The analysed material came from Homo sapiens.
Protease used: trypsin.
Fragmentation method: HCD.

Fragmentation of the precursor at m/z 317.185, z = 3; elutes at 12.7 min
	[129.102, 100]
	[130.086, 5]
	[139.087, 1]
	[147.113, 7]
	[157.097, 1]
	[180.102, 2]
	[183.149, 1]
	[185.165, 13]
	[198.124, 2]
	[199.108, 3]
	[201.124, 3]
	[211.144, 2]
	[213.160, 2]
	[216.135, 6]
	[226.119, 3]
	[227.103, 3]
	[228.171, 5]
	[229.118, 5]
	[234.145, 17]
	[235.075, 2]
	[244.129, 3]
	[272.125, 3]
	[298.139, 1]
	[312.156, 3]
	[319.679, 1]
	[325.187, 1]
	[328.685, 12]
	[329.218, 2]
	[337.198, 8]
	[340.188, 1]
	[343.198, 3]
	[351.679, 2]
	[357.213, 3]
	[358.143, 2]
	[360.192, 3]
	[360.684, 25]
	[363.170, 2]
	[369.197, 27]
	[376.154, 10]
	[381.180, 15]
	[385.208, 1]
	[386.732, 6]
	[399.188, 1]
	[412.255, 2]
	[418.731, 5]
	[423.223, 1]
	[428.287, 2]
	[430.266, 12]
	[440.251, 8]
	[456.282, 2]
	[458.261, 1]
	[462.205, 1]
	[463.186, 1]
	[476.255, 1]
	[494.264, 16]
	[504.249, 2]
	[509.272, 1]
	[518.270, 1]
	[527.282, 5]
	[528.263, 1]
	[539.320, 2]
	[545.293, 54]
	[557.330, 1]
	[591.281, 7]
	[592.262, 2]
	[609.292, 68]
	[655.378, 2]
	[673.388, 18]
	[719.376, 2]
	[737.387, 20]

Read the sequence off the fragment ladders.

The precursor appears at m/z 317.185 with charge 3+; its neutral mass is 948.533 Da.

y series, reading in from the C-terminus, initial value water plus a proton (19.018):
y1 147.113: +128.095 = K
y2 234.145: +87.032 = S
y3 381.180: +147.035 = M(+15.99)
y4 494.264: +113.084 = L/I
y5 609.292: +115.028 = D
y6 737.387: +128.095 = K
Step from the last y ion to MH+: 212.15 = a mass that would fit L/I + V

The b series goes from the N-terminus, and its starting value is a proton (1.007):
b2 213.160: +212.153 = a mass that would fit L/I + V
b4 456.282: +243.122 = a mass that would fit D + K, or R + S

These steps get as far as <212.153>KDLM[+15.9949]SK, leaving the gaps open. I and L are not distinguished.

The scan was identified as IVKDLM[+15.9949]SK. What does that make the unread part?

IV weighs 212.152, for the gap of 212.153.
Its calculated mass is 948.531 Da, and the precursor gives 948.533.

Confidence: 0.99
Peak assignments:
| m/z | ion |
|---|---|
| 147.113 | y1 |
| 234.145 | y2 |
| 381.180 | y3 |
| 494.264 | y4 |
| 609.292 | y5 |
| 737.387 | y6 |
| 369.197 | y6^2 |
| 418.731 | y7^2 |
| 213.160 | b2 |
| 456.282 | b4 |
| 129.102 | y1-H2O |
| 130.086 | y1-NH3 |
| 216.135 | y2-H2O |
| 363.170 | y3-H2O |
| 430.266 | y4-CH4SO |
| 476.255 | y4-H2O |
| 545.293 | y5-CH4SO |
| 591.281 | y5-H2O |
| 592.262 | y5-NH3 |
| 673.388 | y6-CH4SO |
| 719.376 | y6-H2O |
| 337.198 | y6-CH4SO^2 |
| 360.192 | y6-H2O^2 |
| 360.684 | y6-NH3^2 |
| 386.732 | y7-CH4SO^2 |
| 185.165 | a2 |
| 428.287 | a4 |
| 201.124 | int(DL-CO) |
| 228.171 | int(VK) |
| 229.118 | int(DL) |
| 235.075 | int(M[+15.9949]S) |
| 244.129 | int(KD) |
| 343.198 | int(VKD) |
| 357.213 | int(KDL) |
| 376.154 | int(DLM[+15.9949]) |
| 463.186 | int(DLM[+15.9949]S) |
| 504.249 | int(KDLM[+15.9949]) |